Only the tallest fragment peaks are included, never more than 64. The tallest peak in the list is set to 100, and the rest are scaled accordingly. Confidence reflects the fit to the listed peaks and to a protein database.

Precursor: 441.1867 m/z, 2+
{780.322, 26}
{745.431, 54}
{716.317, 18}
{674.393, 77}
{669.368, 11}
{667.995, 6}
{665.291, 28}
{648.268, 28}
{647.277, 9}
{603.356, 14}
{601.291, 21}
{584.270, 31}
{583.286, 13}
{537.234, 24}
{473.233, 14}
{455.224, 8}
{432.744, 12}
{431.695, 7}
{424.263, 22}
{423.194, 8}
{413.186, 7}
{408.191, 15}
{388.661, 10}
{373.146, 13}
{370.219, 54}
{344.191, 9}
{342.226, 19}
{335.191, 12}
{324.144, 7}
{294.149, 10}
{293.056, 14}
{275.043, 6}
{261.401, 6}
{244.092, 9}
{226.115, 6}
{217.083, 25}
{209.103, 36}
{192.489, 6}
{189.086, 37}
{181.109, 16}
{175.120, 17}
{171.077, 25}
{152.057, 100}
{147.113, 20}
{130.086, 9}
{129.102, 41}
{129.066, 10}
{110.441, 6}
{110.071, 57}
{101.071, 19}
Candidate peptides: {"TDQENM(ox)K": "99%"}
Mods: oxidation on M6
Molecular formula: C33H56N10O16S
Theoretical neutral mass: 880.3596 Da
Share of listed intensity explained: 34%
Source protein: General substrate transporter (Amuc_0419, B2UNE5)
Precursor neutral mass: 880.359 Da
Residues whose order the peaks leave open: none
Fragment annotation:
147.11 y1+ +K
294.15 y2+ +M(ox)
408.19 y3+ +N
537.23 y4+ +E
665.29 y5+ +Q
780.32 y6+ +D
217.08 b2+ +TD
129.10 y1-H2O+
130.09 y1-NH3+
344.19 y3-CH4SO+
473.23 y4-CH4SO+
601.29 y5-CH4SO+
647.28 y5-H2O+
648.27 y5-NH3+
324.14 y5-H2O++
716.32 y6-CH4SO+
189.09 a2+
101.07 imm(Q)

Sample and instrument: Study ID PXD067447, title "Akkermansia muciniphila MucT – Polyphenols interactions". Derived from Akkermansia muciniphila ATCC BAA-835. Experimental condition: strain: MucT (ATCC BAA-835); material: cells; medium: basal medium; treatment: vehicle control; time: 21 h. Digestion enzyme: trypsin. MS/MS on Orbitrap Exploris 480, fragmentation by HCD.